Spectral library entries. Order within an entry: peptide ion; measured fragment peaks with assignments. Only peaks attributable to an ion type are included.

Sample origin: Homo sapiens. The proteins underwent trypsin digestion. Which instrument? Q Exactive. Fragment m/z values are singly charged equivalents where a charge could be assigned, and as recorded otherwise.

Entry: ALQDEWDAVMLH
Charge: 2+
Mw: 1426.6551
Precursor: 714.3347
peakList:
  143.117: 65  # internal AV-CO
  156.076: 997  # y1
  157.133: 999  # a2
  159.091: 356  # imm. W
  171.111: 84  # internal AV
  185.128: 555  # b2
  216.097: 34  # internal QD-CO
  242.150: 349  # internal LQ
  244.092: 683  # internal QD
  251.151: 55  # y2-H2O
  269.160: 350  # y2
  286.139: 162  # internal DAV
  313.184: 72  # b3
  357.175: 76  # internal LQD
  400.201: 662  # y3
  417.181: 72  # internal DAVM
  428.214: 92  # b4
  499.270: 222  # y4
  529.262: 48  # a5
  557.263: 63  # b5
  570.307: 353  # y5
  685.326: 477  # y6
  871.405: 628  # y7
  1000.451: 248  # y8
  1115.480: 542  # y9
  1225.529: 633  # y10-H2O
  1226.517: 250  # y10-NH3
  1243.535: 80  # y10
Certainty: 99%

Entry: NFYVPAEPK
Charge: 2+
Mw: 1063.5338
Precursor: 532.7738
peakList:
  147.112: 233  # y1
  226.156: 56  # y2-H2O
  234.123: 644  # a2
  244.165: 434  # y2
  262.117: 234  # b2
  298.139: 298  # internal PAE
  355.196: 76  # y3-H2O
  408.154: 69  # b3-NH3
  425.182: 236  # b3
  523.773: 53  # precursor-H2O++
  541.297: 999  # y5
  640.364: 301  # y6
  803.431: 401  # y7
Certainty: 99%

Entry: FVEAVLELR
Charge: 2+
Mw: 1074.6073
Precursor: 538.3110
peakList:
  171.112: 11  # internal AV
  175.118: 74  # y1
  201.086: 15  # internal EA
  201.123: 17  # internal VE-CO
  215.138: 10  # internal LE-CO
  219.149: 519  # a2
  229.117: 14  # internal VE
  243.132: 14  # internal LE
  247.143: 175  # b2
  271.177: 16  # y2-NH3
  288.202: 115  # y2
  300.154: 46  # internal VEA
  376.185: 81  # b3
  417.244: 79  # y3
  447.222: 54  # b4
  530.328: 191  # y4
  629.394: 177  # y5
  700.435: 320  # y6
  811.463: 90  # y7-H2O
  829.474: 999  # y7
  928.542: 94  # y8
Certainty: 99%